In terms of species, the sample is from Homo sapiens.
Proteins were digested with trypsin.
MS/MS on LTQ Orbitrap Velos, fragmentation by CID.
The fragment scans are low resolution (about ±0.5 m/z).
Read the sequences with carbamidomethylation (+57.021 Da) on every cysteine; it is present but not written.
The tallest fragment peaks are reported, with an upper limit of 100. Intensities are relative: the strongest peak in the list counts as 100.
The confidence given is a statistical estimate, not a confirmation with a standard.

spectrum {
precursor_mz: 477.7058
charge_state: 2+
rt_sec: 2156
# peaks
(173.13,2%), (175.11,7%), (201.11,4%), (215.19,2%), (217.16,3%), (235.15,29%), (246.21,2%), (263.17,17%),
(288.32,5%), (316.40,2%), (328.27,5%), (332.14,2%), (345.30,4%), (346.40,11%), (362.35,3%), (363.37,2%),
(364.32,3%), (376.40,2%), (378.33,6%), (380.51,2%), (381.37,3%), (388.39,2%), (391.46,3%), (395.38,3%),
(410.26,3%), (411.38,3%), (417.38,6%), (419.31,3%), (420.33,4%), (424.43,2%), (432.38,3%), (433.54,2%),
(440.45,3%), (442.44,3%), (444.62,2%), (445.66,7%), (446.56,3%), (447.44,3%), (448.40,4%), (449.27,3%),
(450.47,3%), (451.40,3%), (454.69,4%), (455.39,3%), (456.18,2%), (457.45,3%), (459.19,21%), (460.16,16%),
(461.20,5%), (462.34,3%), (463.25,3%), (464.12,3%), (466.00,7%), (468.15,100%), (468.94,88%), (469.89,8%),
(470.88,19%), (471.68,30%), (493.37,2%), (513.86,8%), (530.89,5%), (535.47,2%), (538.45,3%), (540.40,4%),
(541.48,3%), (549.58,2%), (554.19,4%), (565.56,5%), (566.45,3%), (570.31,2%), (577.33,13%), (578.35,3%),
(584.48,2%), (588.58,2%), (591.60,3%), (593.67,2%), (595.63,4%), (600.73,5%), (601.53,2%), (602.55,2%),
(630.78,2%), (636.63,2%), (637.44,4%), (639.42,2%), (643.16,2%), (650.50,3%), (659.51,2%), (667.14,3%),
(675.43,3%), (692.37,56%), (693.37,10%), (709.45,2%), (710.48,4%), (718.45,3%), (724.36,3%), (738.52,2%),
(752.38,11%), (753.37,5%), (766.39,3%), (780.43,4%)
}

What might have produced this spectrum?
DFDCELR (98%)

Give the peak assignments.
  692.37 y5
  235.15 a2
  263.17 b2
  577.33 y4
  752.38 a6
  693.37 y5 isotope
  175.11 y1
  417.38 y3
  288.32 y2
  780.43 b6
  578.35 y4 isotope

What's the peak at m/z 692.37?
At m/z 692.37: y5, corresponding to the last 5 residues (DCELR), charge 1+.

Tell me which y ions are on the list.
y1, y2, y3, y4 and y5.

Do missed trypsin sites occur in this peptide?
The peptide contains none.

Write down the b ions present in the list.
b2 and b6.